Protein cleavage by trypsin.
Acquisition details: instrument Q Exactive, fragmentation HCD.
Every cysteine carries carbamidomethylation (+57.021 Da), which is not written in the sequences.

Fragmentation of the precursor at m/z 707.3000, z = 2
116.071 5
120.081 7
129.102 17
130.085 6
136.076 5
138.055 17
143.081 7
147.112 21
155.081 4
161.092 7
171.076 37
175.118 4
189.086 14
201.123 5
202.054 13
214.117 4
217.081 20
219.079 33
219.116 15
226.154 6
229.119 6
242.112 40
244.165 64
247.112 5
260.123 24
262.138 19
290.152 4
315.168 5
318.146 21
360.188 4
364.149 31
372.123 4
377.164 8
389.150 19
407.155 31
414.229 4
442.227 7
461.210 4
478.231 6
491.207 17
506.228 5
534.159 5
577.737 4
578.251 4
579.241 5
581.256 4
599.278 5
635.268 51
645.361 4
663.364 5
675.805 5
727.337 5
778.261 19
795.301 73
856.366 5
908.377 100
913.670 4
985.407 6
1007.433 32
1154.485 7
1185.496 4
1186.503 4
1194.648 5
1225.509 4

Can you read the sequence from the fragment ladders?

Precursor m/z 707.3000, charge 2+, neutral mass 1412.585 Da.

y ions read from the C-terminal end; the starting point is water plus a proton (19.018):
y1 147.112: +128.094 = K
y2 262.138: +115.026 = D
y3 377.164: +115.026 = D
y4 491.207: +114.043 = N
y5 578.251: +87.044 = S
y6 635.268: +57.017 = G
y7 795.301: +160.033 = C(+57.02)
y8 908.377: +113.076 = L/I
y9 1007.433: +99.056 = V
y10 1154.485: +147.052 = M(+15.99)
y11 1225.509: +71.024 = A
Gap between the last y ion and the whole peptide (MH+): 188.08 = a gap that may be S + T (this step gives no order)

Reading the b ions from the N-terminus, with a proton (1.007) as the start:
b2 189.086: +188.079 = a gap that may be G + M, or S + T (this step gives no order)
b3 260.123: +71.037 = A
b4 407.155: +147.032 = M(+15.99)
b5 506.228: +99.073 = V

The steps fix [188.079 Da]AM(+15.99)VLCGSNDDK, where a mass stands for residues that they leave open. Any L could be I.

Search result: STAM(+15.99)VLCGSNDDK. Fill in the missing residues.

188.079: ST, 188.080 by calculation
The peptide's calculated mass is 1412.591 Da.

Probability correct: 99%
Peak identities: 129.102 is y1-H2O | 130.085 is y1-NH3 | 147.112 is y1 | 161.092 is a2 | 171.076 is b2-H2O | 189.086 is b2 | 219.079 is internal AM(+15.99) | 219.116 is internal M(+15.99)V-CO | 242.112 is b3-H2O | 247.112 is internal M(+15.99)V | 260.123 is b3 | 262.138 is y2 | 318.146 is internal AM(+15.99)V | 377.164 is y3 | 389.150 is b4-H2O | 407.155 is b4 | 442.227 is b5-CH4SO | 478.231 is a5 | 491.207 is y4 | 506.228 is b5 | 577.737 is y10^2 | 578.251 is y5 | 635.268 is y6 | 778.261 is y7-NH3 | 795.301 is y7 | 908.377 is y8 | 1007.433 is y9 | 1154.485 is y10 | 1225.509 is y11